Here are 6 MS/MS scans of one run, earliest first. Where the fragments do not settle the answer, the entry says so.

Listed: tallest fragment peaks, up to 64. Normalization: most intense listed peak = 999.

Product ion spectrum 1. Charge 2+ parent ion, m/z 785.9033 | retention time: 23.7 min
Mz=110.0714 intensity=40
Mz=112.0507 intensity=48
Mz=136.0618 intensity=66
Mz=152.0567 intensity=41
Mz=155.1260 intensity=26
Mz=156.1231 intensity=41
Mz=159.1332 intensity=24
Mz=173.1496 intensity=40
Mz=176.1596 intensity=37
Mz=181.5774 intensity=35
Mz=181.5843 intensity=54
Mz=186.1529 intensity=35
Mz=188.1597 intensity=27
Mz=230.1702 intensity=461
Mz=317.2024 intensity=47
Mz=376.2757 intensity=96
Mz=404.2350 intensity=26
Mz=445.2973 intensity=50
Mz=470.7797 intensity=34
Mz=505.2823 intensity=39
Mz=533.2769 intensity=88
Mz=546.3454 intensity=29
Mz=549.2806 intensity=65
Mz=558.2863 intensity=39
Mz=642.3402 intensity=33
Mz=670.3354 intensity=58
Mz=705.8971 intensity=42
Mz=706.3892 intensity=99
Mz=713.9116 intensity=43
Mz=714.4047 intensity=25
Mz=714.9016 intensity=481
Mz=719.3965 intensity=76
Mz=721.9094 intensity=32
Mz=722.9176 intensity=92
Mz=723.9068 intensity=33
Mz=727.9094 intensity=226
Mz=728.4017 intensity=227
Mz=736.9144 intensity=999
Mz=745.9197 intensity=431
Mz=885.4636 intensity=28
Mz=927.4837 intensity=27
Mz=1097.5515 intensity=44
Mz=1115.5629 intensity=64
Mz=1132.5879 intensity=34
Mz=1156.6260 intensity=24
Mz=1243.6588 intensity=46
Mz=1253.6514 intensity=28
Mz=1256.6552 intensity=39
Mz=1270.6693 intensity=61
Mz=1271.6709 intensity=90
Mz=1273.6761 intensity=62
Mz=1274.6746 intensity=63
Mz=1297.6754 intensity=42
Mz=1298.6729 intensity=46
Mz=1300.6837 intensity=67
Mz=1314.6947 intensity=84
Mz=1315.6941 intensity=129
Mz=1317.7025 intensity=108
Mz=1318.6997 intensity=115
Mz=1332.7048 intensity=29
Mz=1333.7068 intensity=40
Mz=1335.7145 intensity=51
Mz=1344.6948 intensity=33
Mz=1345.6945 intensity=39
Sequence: [+229.1629]-SSEHTRTS[+79.9663]K[+229.1629]
Conf.: 85%
Other possibilities: [+229.1629]-SSEHTRT[+79.9663]SK[+229.1629], probability 15%
The peaks do not settle the modification site.
Mods: a TMT 6/10/11-plex tag on the N-terminus, phosphorylation on S8 and a TMT 6/10/11-plex tag on K9; Formula: C56[13C]8H110N17[15N]2O24P; Theoretical neutral mass: 1569.7918 Da; Protein match: FHA domain-containing protein, putative (PF3D7_1307800, Q8IEN7)
Interpreted peaks, taking the likeliest candidate: 376.2757 (y1), 317.2024 (b1), 404.2350 (b2), 533.2769 (b3), 670.3354 (b4), 927.4837 (b6), 445.2973 (y2-98), 546.3454 (y3-98), 470.7797 (y6-98^2), 1156.6260 (y8-98), 1097.5515 (b8-98), 549.2806 (b8-98^2), 505.2823 (a3), 642.3402 (a4), 736.9144 (parent-98^2), 110.0714 (immonium H), 230.1702 (tag ion)

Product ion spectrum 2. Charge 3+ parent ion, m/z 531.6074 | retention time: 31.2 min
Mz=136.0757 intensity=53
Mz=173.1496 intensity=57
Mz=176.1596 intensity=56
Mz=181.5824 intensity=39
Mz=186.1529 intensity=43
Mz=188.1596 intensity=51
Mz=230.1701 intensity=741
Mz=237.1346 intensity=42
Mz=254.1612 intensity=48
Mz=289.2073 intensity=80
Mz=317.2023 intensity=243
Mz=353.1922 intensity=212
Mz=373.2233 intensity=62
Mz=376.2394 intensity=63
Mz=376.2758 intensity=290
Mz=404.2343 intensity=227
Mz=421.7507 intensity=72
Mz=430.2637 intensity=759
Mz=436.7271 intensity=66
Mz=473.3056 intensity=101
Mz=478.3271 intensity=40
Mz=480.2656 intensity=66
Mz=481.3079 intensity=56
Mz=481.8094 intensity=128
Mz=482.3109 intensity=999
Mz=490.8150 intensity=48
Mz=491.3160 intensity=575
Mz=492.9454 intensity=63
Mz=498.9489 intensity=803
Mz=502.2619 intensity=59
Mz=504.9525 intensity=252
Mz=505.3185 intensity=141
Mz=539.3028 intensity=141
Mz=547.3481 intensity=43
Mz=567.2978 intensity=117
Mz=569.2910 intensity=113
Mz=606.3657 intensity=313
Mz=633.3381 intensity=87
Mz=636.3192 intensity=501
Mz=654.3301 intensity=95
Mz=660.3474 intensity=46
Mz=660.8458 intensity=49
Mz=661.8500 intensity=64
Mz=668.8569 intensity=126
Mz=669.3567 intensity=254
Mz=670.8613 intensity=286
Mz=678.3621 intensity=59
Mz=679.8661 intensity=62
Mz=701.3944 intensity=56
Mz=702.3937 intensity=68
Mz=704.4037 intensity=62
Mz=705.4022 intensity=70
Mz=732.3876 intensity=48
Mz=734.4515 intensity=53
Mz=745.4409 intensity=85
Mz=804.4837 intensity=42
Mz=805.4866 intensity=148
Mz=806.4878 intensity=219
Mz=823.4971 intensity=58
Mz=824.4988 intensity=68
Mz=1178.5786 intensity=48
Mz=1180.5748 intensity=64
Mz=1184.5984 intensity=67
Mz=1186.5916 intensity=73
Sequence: [+229.1629]-SSYS[+79.9663]PRTEK[+229.1629]
Conf.: 99%
Other possibilities: none close
Mods: a TMT 6/10/11-plex tag on the N-terminus, phosphorylation on S4 and a TMT 6/10/11-plex tag on K9; Formula: C60[13C]8H112N15[15N]2O24P; Theoretical neutral mass: 1591.8013 Da; Protein match: Uncharacterized protein (PF3D7_1036900, A0A143ZYL5)
Interpreted peaks: 376.2758 (y1), 505.3185 (y2), 606.3657 (y3), 430.2637 (y5^2), 317.2023 (b1), 404.2343 (b2), 567.2978 (b3), 745.4409 (y4-17), 373.2233 (y4-17^2), 421.7507 (y5-17^2), 636.3192 (b4-98), 289.2073 (a1), 376.2394 (a2), 539.3028 (a3), 498.9489 (parent-98^3), 136.0757 (immonium Y), 230.1701 (tag ion)

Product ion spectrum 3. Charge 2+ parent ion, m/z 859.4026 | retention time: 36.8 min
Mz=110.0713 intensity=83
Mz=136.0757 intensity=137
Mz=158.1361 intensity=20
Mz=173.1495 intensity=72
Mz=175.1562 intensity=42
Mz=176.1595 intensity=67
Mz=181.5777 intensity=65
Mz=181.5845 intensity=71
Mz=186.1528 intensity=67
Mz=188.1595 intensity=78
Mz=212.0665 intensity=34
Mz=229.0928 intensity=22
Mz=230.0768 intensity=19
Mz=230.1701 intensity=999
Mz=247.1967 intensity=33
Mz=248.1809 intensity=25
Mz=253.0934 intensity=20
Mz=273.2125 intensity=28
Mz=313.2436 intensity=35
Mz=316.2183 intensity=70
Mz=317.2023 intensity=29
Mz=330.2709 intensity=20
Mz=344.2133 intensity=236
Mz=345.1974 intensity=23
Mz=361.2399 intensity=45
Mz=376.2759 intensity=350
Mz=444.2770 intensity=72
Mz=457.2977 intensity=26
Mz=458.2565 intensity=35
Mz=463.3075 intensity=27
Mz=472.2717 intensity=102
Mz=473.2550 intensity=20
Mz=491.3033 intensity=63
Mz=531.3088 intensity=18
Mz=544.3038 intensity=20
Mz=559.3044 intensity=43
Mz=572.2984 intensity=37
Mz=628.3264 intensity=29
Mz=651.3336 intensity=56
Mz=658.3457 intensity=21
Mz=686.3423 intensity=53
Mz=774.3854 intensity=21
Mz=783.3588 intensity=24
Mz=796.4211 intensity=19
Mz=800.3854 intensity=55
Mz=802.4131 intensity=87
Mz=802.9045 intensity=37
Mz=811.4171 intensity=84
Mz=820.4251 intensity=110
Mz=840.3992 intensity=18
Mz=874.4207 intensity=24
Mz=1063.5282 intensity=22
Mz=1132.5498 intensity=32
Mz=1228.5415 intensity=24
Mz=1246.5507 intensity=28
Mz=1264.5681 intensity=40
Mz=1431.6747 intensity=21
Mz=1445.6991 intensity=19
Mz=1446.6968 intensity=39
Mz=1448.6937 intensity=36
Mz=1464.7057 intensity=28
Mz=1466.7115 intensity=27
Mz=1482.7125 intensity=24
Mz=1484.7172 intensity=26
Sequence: [+229.1629]-NQSS[+79.9663]NNIC[+57.0215]DK[+229.1629]
Conf.: 98%
Other possibilities: none close
Mods: a TMT 6/10/11-plex tag on the N-terminus, phosphorylation on S4, carbamidomethylation on C8 and a TMT 6/10/11-plex tag on K10; Formula: C60[13C]8H115N18[15N]2O27PS; Theoretical neutral mass: 1716.7908 Da; Protein match: Uncharacterized protein (PF3D7_1114900, Q8IIL3)
Interpreted peaks: 376.2759 (y1), 491.3033 (y2), 651.3336 (y3), 344.2133 (b1), 472.2717 (b2), 559.3044 (b3), 628.3264 (b4-98), 316.2183 (a1), 444.2770 (a2), 531.3088 (a3), 230.1701 (tag ion)

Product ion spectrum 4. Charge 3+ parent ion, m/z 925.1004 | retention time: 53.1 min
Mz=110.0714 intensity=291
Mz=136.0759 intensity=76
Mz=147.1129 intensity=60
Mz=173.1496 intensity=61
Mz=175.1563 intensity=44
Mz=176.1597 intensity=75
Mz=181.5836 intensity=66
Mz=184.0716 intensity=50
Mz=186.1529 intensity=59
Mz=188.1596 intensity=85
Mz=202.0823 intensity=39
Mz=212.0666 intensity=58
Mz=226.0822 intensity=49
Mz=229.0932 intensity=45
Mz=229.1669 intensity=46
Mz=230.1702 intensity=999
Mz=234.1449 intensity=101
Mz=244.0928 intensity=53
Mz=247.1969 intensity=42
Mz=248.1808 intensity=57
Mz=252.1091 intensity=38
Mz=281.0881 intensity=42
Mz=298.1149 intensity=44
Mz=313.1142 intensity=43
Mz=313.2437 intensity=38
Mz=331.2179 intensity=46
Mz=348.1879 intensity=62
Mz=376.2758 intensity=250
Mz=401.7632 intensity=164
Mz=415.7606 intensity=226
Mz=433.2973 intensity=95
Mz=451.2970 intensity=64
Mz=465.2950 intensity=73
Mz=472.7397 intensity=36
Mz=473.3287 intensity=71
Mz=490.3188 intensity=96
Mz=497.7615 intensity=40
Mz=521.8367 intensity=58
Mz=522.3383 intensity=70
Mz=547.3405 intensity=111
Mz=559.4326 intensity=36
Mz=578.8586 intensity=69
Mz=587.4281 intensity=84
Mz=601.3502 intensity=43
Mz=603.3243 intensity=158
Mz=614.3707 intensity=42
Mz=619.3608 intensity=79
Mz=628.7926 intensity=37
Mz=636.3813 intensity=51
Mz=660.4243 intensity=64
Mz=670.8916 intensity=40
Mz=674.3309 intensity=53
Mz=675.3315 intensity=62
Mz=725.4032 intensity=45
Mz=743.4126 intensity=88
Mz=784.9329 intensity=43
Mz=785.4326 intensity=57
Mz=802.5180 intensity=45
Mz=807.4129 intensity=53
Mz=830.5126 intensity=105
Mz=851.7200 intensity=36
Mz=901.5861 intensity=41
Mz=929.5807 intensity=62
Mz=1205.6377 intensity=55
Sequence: [+229.1629]-TM[+15.9949]LSEHNES[+79.9663]IESSNNDINGK[+229.1629]
Conf.: 65%
Other possibilities: [+229.1629]-TM[+15.9949]LSEHNESIES[+79.9663]SNNDINGK[+229.1629], probability 15%; [+229.1629]-TM[+15.9949]LSEHNESIESS[+79.9663]NNDINGK[+229.1629], probability 15%
The peaks do not settle the modification site.
Protein match: choline-phosphate cytidylyltransferase (PF3D7_1316600, Q8IEE9)
Interpreted peaks, taking the likeliest candidate: 376.2758 (y1), 433.2973 (y2), 547.3405 (y3), 660.4243 (y4), 331.2179 (b1), 807.4129 (b5), 472.7397 (b6^2), 614.3707 (b4-64), 743.4126 (b5-64), 628.7926 (b9-98^2), 110.0714 (immonium H), 230.1702 (tag ion)

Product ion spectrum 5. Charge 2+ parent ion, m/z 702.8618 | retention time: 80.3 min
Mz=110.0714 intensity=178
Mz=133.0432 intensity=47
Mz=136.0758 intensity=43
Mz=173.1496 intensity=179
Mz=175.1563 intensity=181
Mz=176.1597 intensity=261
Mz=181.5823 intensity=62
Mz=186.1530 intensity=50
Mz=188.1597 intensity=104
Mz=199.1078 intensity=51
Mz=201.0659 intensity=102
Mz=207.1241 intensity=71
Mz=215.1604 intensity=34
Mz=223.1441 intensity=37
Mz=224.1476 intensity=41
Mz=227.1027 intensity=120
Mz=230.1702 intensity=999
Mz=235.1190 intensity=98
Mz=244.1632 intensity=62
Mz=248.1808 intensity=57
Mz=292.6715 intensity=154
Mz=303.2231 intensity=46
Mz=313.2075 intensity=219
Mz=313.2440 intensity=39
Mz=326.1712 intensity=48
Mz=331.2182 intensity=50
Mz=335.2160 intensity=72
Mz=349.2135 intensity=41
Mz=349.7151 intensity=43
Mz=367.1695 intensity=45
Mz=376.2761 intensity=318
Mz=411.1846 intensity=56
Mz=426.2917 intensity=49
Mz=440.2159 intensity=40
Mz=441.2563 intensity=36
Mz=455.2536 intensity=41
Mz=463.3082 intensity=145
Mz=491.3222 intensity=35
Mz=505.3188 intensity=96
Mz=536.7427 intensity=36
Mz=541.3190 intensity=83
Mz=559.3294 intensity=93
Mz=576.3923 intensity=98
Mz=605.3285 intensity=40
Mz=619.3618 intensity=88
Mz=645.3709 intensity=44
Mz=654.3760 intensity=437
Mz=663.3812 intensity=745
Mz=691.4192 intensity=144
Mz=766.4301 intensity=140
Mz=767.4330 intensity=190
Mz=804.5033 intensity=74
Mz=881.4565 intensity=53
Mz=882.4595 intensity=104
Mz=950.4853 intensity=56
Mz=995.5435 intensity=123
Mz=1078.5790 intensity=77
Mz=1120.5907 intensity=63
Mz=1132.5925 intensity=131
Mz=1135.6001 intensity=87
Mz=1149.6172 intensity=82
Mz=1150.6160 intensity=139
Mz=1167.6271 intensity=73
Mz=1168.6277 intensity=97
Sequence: [+229.1629]-T[+79.9663]LDFNEK[+229.1629]
Conf.: 90%
Other possibilities: none close
Mods: a TMT 6/10/11-plex tag on the N-terminus, phosphorylation on T1 and a TMT 6/10/11-plex tag on K7; Formula: C54[13C]8H100N11[15N]2O21P; Theoretical neutral mass: 1403.7103 Da; Protein match: AP2 domain transcription factor, putative (PF3D7_1107800, Q8IIS4)
Interpreted peaks: 376.2761 (y1), 505.3188 (y2), 619.3618 (y3), 766.4301 (y4), 881.4565 (y5), 411.1846 (b1), 426.2917 (b2-98), 541.3190 (b3-98), 230.1702 (tag ion)

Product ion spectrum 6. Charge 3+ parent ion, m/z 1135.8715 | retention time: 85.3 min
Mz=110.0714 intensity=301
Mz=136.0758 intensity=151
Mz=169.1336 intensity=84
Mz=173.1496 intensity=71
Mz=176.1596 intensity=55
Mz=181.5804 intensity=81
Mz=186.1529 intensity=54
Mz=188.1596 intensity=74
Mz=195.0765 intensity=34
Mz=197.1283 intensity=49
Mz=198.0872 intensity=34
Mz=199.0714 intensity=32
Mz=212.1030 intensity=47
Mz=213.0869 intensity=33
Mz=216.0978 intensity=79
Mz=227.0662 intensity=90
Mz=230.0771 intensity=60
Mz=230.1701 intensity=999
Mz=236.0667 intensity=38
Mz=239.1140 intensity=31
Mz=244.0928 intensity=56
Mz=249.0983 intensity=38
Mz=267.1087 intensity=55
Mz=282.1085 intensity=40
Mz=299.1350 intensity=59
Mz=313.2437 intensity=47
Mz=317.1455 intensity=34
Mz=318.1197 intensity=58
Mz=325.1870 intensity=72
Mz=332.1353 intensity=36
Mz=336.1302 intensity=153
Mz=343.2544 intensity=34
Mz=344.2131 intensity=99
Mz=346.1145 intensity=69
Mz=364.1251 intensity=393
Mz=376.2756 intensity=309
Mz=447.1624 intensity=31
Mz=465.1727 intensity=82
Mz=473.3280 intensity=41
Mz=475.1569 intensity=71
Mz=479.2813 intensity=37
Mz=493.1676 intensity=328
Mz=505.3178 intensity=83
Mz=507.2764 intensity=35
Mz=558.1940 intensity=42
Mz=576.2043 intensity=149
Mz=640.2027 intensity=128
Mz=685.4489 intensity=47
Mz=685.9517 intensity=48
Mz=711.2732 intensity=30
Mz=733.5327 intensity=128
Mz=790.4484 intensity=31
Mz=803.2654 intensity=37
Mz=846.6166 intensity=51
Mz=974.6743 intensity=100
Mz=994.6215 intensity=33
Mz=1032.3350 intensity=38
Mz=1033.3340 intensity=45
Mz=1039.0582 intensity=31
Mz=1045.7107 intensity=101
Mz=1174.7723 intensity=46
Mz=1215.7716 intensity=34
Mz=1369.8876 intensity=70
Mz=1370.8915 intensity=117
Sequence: [+42.0106]-S[+79.9663]DHEM[+15.9949]YDNIDAGASQTYPVQAGAIK[+229.1629]K[+229.1629]
Conf.: 90%
Other possibilities: none close
Mods: acetylation on the N-terminus, phosphorylation on S1, oxidation on M5, a TMT 6/10/11-plex tag on K25 and a TMT 6/10/11-plex tag on K26; Formula: C138[13C]8H228N35[15N]2O52PS; Theoretical neutral mass: 3404.6001 Da; Protein match: Eukaryotic translation initiation factor 5A (PF3D7_1204300, Q8I603)
Interpreted peaks: 376.2756 (y1), 733.5327 (y2), 846.6166 (y3), 974.6743 (y5), 1045.7107 (y6), 1369.8876 (y9), 685.4489 (y9^2), 227.0662 (b2-98), 364.1251 (b3-98), 493.1676 (b4-98), 640.2027 (b5-98), 803.2654 (b6-98), 1032.3350 (b8-98), 198.0872 (GAS-18 internal), 216.0978 (GAS internal), 244.0928 (DAG internal), 299.1350 (SQT-18 internal), 317.1455 (SQT internal), 325.1870 (PVQ internal), 110.0714 (immonium H), 136.0758 (immonium Y), 230.1701 (tag ion), 685.9517 (y9^2 isotope), 1033.3340 (b8-98 isotope)

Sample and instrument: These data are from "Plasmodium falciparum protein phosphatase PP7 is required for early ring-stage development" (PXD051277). The sample was prepared from Plasmodium falciparum 3D7. Saponin-lysed schizont pellets, urea lysis, LysC/trypsin digestion, TMT10plex labelling and pooling, SMOAC (TiO2 then Fe-NTA) phosphopeptide enrichment, basic reversed-phase fractionation; Orbitrap Eclipse with HCD MS2 or SPS-MS3 acquisition. Digestion protease: trypsin. Note that the data were acquired on Orbitrap Eclipse with HCD fragmentation.